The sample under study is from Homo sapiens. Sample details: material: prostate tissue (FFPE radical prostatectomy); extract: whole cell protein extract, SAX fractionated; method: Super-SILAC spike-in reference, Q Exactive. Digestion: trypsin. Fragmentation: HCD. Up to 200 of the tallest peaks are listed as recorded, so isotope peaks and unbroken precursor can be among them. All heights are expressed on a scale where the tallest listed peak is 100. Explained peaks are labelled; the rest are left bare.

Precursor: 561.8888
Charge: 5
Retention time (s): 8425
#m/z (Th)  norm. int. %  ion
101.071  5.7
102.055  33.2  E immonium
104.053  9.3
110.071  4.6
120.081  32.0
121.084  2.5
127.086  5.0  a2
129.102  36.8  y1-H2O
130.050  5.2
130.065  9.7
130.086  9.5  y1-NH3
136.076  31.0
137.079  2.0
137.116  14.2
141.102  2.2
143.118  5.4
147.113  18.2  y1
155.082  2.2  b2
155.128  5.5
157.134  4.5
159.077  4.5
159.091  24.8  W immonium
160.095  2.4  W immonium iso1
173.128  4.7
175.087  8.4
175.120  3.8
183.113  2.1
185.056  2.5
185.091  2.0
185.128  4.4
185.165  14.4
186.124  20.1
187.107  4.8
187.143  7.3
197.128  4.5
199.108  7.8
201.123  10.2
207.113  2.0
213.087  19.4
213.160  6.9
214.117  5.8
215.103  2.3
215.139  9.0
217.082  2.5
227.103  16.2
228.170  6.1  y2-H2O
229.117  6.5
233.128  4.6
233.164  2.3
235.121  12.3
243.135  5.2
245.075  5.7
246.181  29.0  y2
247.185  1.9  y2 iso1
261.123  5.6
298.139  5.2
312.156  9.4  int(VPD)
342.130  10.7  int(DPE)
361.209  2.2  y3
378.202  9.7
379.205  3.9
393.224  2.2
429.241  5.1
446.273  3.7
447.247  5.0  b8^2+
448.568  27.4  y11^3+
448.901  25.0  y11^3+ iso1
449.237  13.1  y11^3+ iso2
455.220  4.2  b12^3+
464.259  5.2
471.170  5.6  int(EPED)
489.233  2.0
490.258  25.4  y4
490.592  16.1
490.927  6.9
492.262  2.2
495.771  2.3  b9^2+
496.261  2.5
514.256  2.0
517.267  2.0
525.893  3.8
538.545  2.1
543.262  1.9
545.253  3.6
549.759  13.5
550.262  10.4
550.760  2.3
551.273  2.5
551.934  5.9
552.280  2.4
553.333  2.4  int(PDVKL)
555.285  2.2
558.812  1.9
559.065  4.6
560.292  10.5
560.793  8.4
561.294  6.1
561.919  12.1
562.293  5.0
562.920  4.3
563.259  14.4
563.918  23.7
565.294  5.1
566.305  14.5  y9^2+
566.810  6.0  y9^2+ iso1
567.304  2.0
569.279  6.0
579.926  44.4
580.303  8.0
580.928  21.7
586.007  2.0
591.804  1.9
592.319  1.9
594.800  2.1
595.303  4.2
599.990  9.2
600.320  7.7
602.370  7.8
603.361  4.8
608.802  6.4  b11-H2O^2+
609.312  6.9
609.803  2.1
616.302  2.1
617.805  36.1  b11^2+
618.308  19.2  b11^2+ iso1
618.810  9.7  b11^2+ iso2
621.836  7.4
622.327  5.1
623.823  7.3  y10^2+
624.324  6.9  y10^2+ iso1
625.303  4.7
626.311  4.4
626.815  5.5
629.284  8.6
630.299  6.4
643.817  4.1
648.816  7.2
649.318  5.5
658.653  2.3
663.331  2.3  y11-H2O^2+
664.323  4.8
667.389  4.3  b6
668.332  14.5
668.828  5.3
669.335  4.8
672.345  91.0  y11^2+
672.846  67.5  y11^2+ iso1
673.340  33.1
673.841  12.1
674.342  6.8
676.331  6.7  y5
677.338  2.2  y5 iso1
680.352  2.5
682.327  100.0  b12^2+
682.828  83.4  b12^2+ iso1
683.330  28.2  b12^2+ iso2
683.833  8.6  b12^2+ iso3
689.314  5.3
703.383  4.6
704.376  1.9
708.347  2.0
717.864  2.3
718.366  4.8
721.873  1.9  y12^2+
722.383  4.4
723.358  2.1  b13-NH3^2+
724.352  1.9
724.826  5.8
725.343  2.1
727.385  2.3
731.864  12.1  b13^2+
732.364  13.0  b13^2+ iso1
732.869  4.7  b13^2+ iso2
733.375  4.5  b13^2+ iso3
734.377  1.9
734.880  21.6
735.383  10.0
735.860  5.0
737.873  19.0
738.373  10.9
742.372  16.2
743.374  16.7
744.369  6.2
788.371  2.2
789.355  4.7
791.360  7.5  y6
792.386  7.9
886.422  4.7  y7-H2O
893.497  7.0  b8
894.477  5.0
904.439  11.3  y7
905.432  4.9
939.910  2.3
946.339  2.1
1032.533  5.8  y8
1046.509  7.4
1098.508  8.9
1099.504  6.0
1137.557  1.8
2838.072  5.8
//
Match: GPLRKDPEPEDEVPDVKLDWEDVK
P(correct): 99%
Also possible: none in contention
Modified residues: none
Formula: C124H193N31O43
Calculated mass: 2804.3869 Da
Intensity explained: 46%
Backbone bonds with an ion: 17 of 23
Source protein: Small ribosomal subunit protein uS5m (MRPS5, P82675)
Measured neutral mass: 2804.408 Da